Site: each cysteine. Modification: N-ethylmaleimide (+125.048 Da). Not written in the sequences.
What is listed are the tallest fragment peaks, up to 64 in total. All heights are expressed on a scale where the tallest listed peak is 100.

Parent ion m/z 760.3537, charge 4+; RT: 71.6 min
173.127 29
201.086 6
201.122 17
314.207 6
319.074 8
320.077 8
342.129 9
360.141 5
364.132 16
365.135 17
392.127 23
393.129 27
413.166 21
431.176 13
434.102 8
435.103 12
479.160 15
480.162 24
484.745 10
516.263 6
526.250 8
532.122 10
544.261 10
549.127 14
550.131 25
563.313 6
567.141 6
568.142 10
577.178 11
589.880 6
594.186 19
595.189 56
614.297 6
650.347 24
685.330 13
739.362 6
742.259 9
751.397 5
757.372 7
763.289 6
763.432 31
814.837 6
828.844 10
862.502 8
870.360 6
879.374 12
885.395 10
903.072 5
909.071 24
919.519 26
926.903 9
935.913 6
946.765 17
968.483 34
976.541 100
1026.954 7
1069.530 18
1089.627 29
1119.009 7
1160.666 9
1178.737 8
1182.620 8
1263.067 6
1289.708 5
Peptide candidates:
#1 SLIAESDESAHDVDHSYITPSVAEYFR | 0.90
Calculated mass: 3037.3941 Da; Precursor error: -2.8 ppm; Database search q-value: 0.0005; Observed mass: 3037.386 Da; Specificity: one end was not made by the enzyme
Assigned peaks: y4 = 614.297; y5 = 685.330; y8 = 968.483; y8++ = 484.745; y9 = 1069.530; y10 = 1182.620; y22++ = 1263.067; y23+++ = 885.395; y24+++ = 909.071; y25+++ = 946.765; b2 = 201.122; b3 = 314.207; b19-H2O++ = 1026.954; b21-H2O++ = 1119.009; a2 = 173.127

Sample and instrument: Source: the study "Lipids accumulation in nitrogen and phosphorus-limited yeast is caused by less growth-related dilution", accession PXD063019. The study's record names Yarrowia lipolytica and Rhodotorula toruloides. Conditions of this sample: strain: IFO0880; material: cells; method: label-free data-dependent acquisition, Orbitrap Fusion Lumos. The protease here was trypsin. The experiment used HCD for fragmentation.